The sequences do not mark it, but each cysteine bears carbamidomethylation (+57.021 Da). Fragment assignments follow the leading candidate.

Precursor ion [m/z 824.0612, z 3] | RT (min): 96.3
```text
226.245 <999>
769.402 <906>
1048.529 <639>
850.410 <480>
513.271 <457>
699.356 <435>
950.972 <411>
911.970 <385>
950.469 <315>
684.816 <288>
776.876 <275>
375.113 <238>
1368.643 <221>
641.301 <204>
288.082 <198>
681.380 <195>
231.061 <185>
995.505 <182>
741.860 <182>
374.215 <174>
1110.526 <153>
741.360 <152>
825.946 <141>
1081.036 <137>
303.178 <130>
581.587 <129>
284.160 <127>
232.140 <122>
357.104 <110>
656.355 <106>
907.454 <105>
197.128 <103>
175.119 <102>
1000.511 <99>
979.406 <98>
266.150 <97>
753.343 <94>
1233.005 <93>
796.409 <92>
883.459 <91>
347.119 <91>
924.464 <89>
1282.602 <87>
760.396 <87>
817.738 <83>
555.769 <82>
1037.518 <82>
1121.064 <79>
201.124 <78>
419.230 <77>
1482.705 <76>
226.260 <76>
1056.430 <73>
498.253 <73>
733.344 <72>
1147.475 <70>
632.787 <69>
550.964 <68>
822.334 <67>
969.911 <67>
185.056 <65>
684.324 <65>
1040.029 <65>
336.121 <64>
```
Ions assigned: y1 at 175.119 | y2 at 232.140 | y3 at 303.178 | y4 at 374.215 | y7 at 681.380 | y8 at 796.409 | y9 at 924.464 | y10 at 995.505 | y10^2+ at 498.253 | y11 at 1110.526 | y11^2+ at 555.769 | y13^2+ at 641.301 | y14^2+ at 684.816 | y15^2+ at 741.360 | y16^2+ at 776.876 | y17^2+ at 850.410 | y19^2+ at 950.469 | y21^2+ at 1048.529 | b2 at 231.061 | b3 at 288.082 | b4 at 375.113 | y13-17^2+ at 632.787 | b4-18 at 357.104 | b8-18 at 753.343 | a4 at 347.119 | PV internal at 197.128 | SI internal at 201.124 | SPV-18 internal at 266.150 | SPV internal at 284.160 | SIFA internal at 419.230 | y15^2+ isotope at 741.860 | y19^2+ isotope at 950.972
Assignment: DDGSPVSIFALSGNN[Deamidated]AQDGHLAAGR [high]
Theoretical neutral mass: 2469.1520 Da
Intensity explained: 51%
Cleavages seen: 18 of 24
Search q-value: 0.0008
Precursor neutral mass: 2469.162 Da
Stretches of unproven order: P5-V6, S7-I8, G13-N14, G19-L21

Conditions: Taxon: Arabidopsis thaliana. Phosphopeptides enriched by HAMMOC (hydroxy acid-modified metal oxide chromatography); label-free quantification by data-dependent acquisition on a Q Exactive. Recorded for this sample: strain: Col-0; genotype: wild type; material: root; treatment: abscisic acid (ABA); dose: 50 µM; time: 0 min; extract: phosphopeptide enrichment (HAMMOC). Cleaved with trypsin. Instrument and fragmentation method: Q Exactive, HCD.